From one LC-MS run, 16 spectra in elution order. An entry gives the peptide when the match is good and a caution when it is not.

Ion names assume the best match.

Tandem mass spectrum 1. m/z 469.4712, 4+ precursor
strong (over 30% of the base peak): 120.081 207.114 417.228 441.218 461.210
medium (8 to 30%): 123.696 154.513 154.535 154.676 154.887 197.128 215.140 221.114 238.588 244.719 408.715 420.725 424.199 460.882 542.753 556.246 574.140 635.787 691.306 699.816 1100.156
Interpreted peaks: immonium F = 120.081, y3 = 441.218, y10^2+ = 635.787, y6^2+ = 420.725, y11-17^2+ = 691.306, y11^2+ = 699.816, a2 = 215.140, y3^2+ = 221.114, y10^3+ = 424.199, y4 = 556.246, y8^2+ = 542.753
Sequence: ELSFQGEEDRKN(+0.98)HER
Confidence: 0.90
Order not fixed by the main ion series: E1-F4, G6-E7, E8-D9, R10-K11, H13-R15

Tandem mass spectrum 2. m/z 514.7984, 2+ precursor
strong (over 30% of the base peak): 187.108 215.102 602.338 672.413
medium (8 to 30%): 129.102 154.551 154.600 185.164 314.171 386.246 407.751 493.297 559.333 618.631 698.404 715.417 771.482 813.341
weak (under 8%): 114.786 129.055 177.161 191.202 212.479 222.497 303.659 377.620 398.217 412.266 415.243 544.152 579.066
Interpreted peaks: no ion series assigned
Sequence: no confident match

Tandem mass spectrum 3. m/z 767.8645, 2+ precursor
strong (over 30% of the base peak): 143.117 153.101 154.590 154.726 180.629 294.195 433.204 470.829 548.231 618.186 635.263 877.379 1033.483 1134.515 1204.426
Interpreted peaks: y10 = 1134.515, y7 = 877.379, y4 = 548.231, y3 = 433.204, y5 = 635.263, y9 = 1033.483, a2 = 143.117, b2-18 = 153.101
Sequence: AVTETGVELSN(+0.98)EER
Confidence: 0.90
Order not fixed by the main ion series: A1-E4, G6-V7, E8-L9, E12-R14

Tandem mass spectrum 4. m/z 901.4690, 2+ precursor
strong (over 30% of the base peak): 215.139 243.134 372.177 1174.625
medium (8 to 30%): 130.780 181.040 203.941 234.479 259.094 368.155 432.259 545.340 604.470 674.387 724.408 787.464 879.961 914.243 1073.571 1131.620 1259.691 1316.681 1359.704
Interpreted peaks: b2 = 243.134, a2 = 215.139, y10 = 1174.625, b3 = 372.177, y4 = 545.340, internal-EE = 259.094, y13 = 1359.704, y3 = 432.259, y5 = 674.387, y6 = 787.464
Sequence: LEEAGGATSAQIELNK(+43.01)K
Confidence: 0.90
Order not fixed by the main ion series: L1-E2, G5-A7, T8-Q11, N15-K17

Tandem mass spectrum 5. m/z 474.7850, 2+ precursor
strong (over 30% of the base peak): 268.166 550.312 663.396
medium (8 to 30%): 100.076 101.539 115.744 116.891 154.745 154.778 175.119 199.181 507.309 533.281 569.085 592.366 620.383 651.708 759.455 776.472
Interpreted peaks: y4 = 550.312, y5 = 663.396, b3-18 = 268.166, y6 = 776.472, y6-17 = 759.455, y1 = 175.119, y4-17 = 533.281
Sequence: ATLLGK(+43.01)FR
Confidence: 0.85
Order not fixed by the main ion series: A1-T2, G5-F7

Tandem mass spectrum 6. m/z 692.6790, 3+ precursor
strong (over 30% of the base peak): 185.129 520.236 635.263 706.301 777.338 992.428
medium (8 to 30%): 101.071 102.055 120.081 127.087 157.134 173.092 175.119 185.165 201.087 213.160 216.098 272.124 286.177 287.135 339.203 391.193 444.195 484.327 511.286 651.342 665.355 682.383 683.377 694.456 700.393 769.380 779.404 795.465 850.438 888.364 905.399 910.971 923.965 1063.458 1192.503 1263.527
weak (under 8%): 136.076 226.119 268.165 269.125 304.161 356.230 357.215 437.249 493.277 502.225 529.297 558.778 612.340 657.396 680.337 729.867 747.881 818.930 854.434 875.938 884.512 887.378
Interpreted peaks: y7 = 777.338, y6 = 706.301, y5 = 635.263, y9 = 992.428, b2 = 185.129, y4 = 520.236, a2 = 157.134, y8 = 905.399, y1 = 175.119, y10 = 1063.458, y3 = 391.193, internal-AE = 201.087, immonium Q = 101.071, y11 = 1192.503, internal-SQ = 216.098, internal-AT = 173.092, y8-17 = 888.364, immonium E = 102.055, b4-18 = 339.203, b8-18 = 795.465, b7-17 = 683.377, y8-18^2+ = 444.195, b6-18 = 511.286, b7-18 = 682.383, b3 = 286.177, y2-17 = 287.135, b7 = 700.393, internal-AEA = 272.124, y4-18 = 502.225, b3-18 = 268.165, b9 = 884.512, b4 = 357.215, b6 = 529.297, y8-18 = 887.378, y2 = 304.161, internal-AK(+43.01)L = 356.230
Sequence: LATATAK(+43.01)LAEASQAADESER
Confidence: 0.90
Order not fixed by the main ion series: L1-A2, T5-A6, L8-A9

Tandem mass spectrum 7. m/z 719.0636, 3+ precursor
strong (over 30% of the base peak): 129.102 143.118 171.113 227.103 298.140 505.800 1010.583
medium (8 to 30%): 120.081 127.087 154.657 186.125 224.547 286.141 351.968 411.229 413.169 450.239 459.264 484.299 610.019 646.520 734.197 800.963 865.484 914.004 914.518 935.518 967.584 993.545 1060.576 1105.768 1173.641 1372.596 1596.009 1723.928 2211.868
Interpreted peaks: no ion series assigned
Sequence: no peptide assigned

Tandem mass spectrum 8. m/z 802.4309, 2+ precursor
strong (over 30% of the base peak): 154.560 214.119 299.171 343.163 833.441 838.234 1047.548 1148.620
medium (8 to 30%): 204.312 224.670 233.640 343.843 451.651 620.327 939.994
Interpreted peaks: b3 = 343.163, y11 = 1148.620, b2 = 214.119, y8 = 833.441, y6 = 620.327
Sequence: VNELTTINVN(+0.98)LSSAK
Confidence: 0.80

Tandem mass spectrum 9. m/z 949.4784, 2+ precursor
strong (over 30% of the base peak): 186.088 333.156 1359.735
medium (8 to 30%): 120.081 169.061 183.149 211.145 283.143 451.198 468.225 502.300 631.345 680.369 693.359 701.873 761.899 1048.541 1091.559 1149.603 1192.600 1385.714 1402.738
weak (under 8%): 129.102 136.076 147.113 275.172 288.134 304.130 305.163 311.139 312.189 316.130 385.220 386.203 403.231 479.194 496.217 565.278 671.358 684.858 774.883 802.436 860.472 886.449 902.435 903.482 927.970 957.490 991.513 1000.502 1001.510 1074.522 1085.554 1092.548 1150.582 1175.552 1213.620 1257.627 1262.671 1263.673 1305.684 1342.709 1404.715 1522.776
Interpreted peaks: b2 = 186.088, b3 = 333.156, y12 = 1402.738, internal-FY-28 = 283.143, a4 = 468.225, y12-17 = 1385.714, internal-PL-28 = 183.149, y5 = 631.345, y12^2+ = 701.873, b2-17 = 169.061, y9 = 1091.559, y10 = 1192.600, y4 = 502.300, y12-17^2+ = 693.359, immonium F = 120.081, internal-PL = 211.145, immonium Y = 136.076, y3 = 403.231, b4-17 = 479.194, y9-17 = 1074.522, b3-17 = 316.130, y2 = 275.172, y3-17 = 386.203, b4 = 496.217, y3-18 = 385.220, internal-FY = 311.139, internal-PLT = 312.189, y1-18 = 129.102, y1 = 147.113, a3 = 305.163, y11 = 1305.684, y6 = 802.436
Sequence: GQFYPLTGMTK(+43.01)EVQQK
Confidence: 0.90
Order not fixed by the main ion series: G1-Q2, G8-T10

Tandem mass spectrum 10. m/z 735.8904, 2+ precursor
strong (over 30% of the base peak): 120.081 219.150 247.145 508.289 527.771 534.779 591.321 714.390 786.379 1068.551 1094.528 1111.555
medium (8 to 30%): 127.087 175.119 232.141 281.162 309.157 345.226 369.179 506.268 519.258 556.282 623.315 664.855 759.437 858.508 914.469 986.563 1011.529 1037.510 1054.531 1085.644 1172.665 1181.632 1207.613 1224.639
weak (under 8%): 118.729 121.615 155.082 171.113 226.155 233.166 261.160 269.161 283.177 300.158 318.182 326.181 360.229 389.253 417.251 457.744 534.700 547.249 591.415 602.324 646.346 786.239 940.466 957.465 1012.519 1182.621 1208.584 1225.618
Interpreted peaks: no ion series assigned
Sequence: no reliable match

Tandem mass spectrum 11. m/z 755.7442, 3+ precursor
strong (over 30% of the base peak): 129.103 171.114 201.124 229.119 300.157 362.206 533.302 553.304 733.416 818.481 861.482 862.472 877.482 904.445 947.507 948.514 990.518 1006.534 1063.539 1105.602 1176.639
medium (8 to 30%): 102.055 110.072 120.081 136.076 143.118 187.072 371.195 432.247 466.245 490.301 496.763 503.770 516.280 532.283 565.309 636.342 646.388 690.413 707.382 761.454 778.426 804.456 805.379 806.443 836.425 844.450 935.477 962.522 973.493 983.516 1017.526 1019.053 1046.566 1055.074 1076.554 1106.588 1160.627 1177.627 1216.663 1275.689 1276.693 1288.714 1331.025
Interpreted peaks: y8 = 861.482, b2 = 229.119, b13 = 1176.639, b3 = 300.157, y9 = 990.518, b12 = 1105.602, y3 = 362.206, b11 = 1006.534, y4 = 533.302, b12^2+ = 553.304, y6 = 733.416, y1-18 = 129.103, a2 = 201.124, internal-VA = 171.114, b11^2+ = 503.770, y21^2+ = 1019.053, y8-17 = 844.450, y11 = 1160.627, y9-17 = 973.493, y7 = 804.456, b14 isotope = 1276.693, b14 = 1275.689, internal-VA-28 = 143.118, y22^2+ = 1076.554, b10 = 935.477, immonium E = 102.055, b9 = 836.425, y5 = 646.388, immonium H = 110.072, y4-17 = 516.280, internal-DA = 187.072, b4 = 371.195
Sequence: IDAAGSLAHVAVAVEGASLK(+43.01)NTK
Confidence: 0.90
Order not fixed by the main ion series: G5-H9, N21-K23

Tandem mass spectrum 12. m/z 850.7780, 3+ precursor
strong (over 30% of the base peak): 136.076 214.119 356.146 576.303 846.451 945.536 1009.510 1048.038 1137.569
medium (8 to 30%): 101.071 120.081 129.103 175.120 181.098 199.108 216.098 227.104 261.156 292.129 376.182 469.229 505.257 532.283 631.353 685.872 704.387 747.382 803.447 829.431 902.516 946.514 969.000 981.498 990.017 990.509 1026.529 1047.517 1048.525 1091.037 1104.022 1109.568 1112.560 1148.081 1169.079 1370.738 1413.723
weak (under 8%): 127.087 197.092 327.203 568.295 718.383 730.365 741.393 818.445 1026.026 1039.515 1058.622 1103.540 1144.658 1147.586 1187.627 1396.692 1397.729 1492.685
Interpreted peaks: no ion series assigned
Sequence: none found

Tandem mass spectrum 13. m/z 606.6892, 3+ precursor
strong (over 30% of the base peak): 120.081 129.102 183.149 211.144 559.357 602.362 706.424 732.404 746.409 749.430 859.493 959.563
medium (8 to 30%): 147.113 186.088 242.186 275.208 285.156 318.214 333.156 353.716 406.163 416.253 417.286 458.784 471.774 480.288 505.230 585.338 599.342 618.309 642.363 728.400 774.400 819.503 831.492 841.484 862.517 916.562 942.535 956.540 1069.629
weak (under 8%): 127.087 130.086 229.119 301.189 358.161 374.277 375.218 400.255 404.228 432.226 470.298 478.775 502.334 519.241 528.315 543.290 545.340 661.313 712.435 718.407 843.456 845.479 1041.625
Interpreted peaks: b7 = 859.493, immonium F = 120.081, y6 = 749.430, internal-LP-28 = 183.149, b6 = 746.409, y5 = 602.362, y6-17 = 732.404, y8 = 959.563, y1-18 = 129.102, internal-LP = 211.144, y8^2+ = 480.288, y8-17 = 942.535, b9 = 1069.629, y2 = 318.214, internal-FGQ = 333.156, y5-17 = 585.338, y1 = 147.113, y7 = 862.517, b6-18 = 728.400, b7-18 = 841.484, y3 = 417.286, b5 = 599.342, a7 = 831.492, internal-PIFGQV = 642.363, internal-EEF = 406.163, internal-VEEF = 505.230, y8-17^2+ = 471.774, b2 = 242.186, internal-GQ = 186.088, b8 = 956.540, internal-GQV = 285.156, internal-VEE = 358.161, b8^2+ = 478.775, internal-VE = 229.119, y6^2+ = 375.218, y4 = 545.340, internal-FGQV = 432.226, y2-17 = 301.189, b4 = 470.298, y4-17 = 528.315, internal-PIFGQ = 543.290, internal-EEFL = 519.241, y1-17 = 130.086, y3-17 = 400.255
Sequence: LKVEEFLPIFGQVK(+43.01)K
Confidence: 0.90
Order not fixed by the main ion series: L1-K2, V3-E4

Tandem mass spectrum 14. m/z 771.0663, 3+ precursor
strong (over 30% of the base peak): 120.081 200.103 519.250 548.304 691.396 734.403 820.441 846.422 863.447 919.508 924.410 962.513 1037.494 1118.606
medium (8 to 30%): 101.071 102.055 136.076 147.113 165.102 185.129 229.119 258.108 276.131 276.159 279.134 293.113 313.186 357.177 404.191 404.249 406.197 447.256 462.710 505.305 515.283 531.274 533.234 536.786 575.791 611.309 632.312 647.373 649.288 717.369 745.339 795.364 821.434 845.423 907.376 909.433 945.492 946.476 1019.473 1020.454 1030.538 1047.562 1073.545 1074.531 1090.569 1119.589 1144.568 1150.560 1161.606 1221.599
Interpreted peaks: b8 = 1037.494, y7 = 863.447, b7 = 924.410, y6 = 734.403, y4 = 548.304, y8 = 962.513, internal-AQ = 200.103, immonium F = 120.081, y7-17 = 846.422, b2 = 276.131, immonium Q = 101.071, immonium Y = 136.076, y3 = 447.256, y8-17 = 945.492, b4 = 533.234, b6 = 795.364, y9 = 1090.569, y9-17 = 1073.545, y10 = 1161.606, internal-YE = 293.113, internal-QEV = 357.177, y5 = 647.373, immonium E = 102.055, y4-17 = 531.274, internal-LAQ = 313.186, y10-17 = 1144.568, internal-YEL = 406.197, b18-17^2+ = 1074.531, b8-17 = 1020.454, y6-17 = 717.369, b3 = 404.191, y9-18^2+ = 536.786, b9 = 1150.560, internal-QE = 258.108, internal-EV = 229.119, y7-18 = 845.423, internal-LA = 185.129, b8-18 = 1019.473, b7-17 = 907.376, b10 = 1221.599, y1 = 147.113, y2 = 276.159
Sequence: FQQEVYELLAQVESVTK(+43.01)EK
Confidence: 0.90
Order not fixed by the main ion series: F1-Q2, V5-Y6

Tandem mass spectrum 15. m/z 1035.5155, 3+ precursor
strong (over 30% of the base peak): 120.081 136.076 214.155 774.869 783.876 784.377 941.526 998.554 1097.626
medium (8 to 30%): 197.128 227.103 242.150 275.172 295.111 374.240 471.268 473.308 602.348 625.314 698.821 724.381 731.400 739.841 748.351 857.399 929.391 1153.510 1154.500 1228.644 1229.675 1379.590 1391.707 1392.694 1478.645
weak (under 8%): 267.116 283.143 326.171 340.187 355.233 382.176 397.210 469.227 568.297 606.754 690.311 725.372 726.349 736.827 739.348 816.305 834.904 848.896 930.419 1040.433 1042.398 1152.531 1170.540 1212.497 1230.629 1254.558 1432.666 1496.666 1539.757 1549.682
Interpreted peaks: y9 = 998.554, y8 = 941.526, y10 = 1097.626, a2 = 214.155, immonium F = 120.081, immonium Y = 136.076, b2 = 242.150, y6 = 731.400, y3 = 374.240, y8^2+ = 471.268, y4 = 473.308, y5 = 602.348, internal-PE = 227.103, y2 = 275.172, internal-PEV = 326.171, internal-PIEEV = 568.297, internal-PEVA = 397.210, b3 = 355.233, internal-AFY = 382.176, internal-PIEE = 469.227, internal-LPE = 340.187
Sequence: QILN(+0.98)GDFDHLPEVAFYM(+15.99)VGPIEEVVQK
Confidence: 0.80
Alternative assignments: QILNGDFDH(+15.99)LPEVAFYMVGPIEEVVQK isolated at M+1 (confidence 0.10)

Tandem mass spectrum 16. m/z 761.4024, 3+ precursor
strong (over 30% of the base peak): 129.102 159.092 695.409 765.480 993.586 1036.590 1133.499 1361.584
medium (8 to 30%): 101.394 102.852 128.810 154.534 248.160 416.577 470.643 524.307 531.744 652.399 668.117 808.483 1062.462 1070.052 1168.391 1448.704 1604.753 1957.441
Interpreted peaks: b10 = 1133.499, y5 = 695.409, y1-18 = 129.102, immonium W = 159.092, y8 = 1036.590, y4 = 524.307, b9 = 1062.462, y6 = 808.483, b9^2+ = 531.744, y2 = 248.160
Sequence: KLSDTTWDDAIDLIK(+43.01)YITK
Confidence: 0.40

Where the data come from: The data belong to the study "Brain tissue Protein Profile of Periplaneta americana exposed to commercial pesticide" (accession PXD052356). Sample from Periplaneta americana. Conditions of this sample: material: brain tissue; treatment: commercial pesticide (Laxman Rekha). Proteins were subjected to digestion with trypsin. The instrument was Q Exactive, and the fragmentation method was HCD.